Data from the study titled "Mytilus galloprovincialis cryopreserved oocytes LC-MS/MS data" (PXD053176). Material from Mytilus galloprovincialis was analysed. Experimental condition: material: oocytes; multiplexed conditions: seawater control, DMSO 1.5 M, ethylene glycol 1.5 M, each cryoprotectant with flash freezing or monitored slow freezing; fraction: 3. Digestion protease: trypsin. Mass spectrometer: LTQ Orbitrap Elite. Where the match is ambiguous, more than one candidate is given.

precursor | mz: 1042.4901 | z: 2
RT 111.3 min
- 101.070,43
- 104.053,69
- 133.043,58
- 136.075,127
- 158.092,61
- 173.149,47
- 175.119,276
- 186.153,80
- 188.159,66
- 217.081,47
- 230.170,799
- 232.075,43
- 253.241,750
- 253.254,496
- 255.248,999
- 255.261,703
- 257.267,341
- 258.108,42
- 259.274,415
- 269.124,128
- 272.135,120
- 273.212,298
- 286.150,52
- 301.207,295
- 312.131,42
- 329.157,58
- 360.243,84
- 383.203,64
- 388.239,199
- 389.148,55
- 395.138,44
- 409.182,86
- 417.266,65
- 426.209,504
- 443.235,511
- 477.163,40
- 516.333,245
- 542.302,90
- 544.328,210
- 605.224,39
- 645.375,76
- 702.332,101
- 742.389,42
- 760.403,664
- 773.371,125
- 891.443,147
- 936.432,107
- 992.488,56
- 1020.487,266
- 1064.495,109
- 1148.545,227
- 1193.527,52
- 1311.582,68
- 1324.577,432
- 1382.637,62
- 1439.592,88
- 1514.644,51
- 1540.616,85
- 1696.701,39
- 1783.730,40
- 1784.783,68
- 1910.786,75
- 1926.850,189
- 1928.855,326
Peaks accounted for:
mz,ion
175.119,y1 +R
443.235,y4 +PGN
542.302,y5 +V
702.332,y6 +C[Carbamidomethyl]
773.371,y7 +A
936.432,y8 +Y
1064.495,y9 +Q
1193.527,y10 +E
1324.577,y11 +M
1439.592,y12 +D
301.207,b1 +[TMT6plex]-A
388.239,b2 +S
544.328,b4 +GV
645.375,b5 +T
760.403,b6 +D
891.443,b7 +M
1020.487,b8 +E
1148.545,b9 +Q
1382.637,b11 +YA
158.092,y1-NH3
272.135,y2-NH3
329.157,y3-NH3
426.209,y4-NH3
742.389,b6-H2O
273.212,a1
360.243,a2
417.266,a3
516.333,a4
992.488,a8
217.081,internal-TD
232.075,internal-AC[Carbamidomethyl]
258.108,internal-EQ
269.124,internal-PGN
389.148,internal-MEQ
395.138,internal-YAC[Carbamidomethyl]
477.163,internal-TDME
101.070,Q immonium
104.053,M immonium
133.043,C(cam) immonium
136.075,Y immonium
230.170,cleaved tag
Possible peptides:
  [TMT6plex]-ASGVTDMEQYAC[Carbamidomethyl]VPGNR, probability 99%
PTMs: a TMT 6/10/11-plex tag on the N-terminus and carbamidomethylation on C12
Theoretical neutral mass: 2082.9666 Da
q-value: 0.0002
Protein: Hydroxysteroid dehydrogenase-like protein 2 (MGAL_10B011465, A0A8B6BVE0)
Taxon: Mytilus galloprovincialis
Order not fixed by the main ion series: G3-V4, P14-N16